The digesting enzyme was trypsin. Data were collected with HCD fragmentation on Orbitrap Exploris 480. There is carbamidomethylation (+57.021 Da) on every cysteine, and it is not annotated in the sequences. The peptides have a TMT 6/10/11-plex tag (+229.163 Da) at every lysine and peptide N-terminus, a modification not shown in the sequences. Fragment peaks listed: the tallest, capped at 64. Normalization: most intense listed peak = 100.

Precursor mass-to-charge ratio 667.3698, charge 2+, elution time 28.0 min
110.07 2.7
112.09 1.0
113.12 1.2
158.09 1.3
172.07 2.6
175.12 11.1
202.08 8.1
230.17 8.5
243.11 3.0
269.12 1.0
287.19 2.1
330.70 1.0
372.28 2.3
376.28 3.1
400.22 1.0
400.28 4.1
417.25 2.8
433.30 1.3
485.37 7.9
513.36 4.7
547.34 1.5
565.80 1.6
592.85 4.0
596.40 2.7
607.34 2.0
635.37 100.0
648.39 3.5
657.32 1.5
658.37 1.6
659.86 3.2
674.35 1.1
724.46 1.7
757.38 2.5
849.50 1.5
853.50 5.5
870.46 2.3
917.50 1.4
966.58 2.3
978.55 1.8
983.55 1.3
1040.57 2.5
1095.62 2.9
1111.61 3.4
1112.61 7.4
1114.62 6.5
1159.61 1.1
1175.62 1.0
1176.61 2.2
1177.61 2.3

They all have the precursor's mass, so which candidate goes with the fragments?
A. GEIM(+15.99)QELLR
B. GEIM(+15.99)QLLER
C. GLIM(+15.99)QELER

Candidate C. Matched b and y ions by option: 3 for A, 5 for B and 8 for C.

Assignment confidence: almost certain
Ions assigned:
175.12 → y1
417.25 → y3
674.35 → y5
287.19 → b1
400.28 → b2
513.36 → b3
917.50 → b6
1159.61 → b8
158.09 → y1-NH3
400.22 → y3-NH3
657.32 → y5-NH3
757.38 → y6-CH4SO
870.46 → y7-CH4SO
983.55 → y8-CH4SO
596.40 → b4-CH4SO
724.46 → b5-CH4SO
853.50 → b6-CH4SO
966.58 → b7-CH4SO
1095.62 → b8-CH4SO
372.28 → a2
485.37 → a3
635.37 → precursor-CH4SO^2
658.37 → precursor-H2O^2
112.09 → Imm-R-NH3
230.17 → whole tag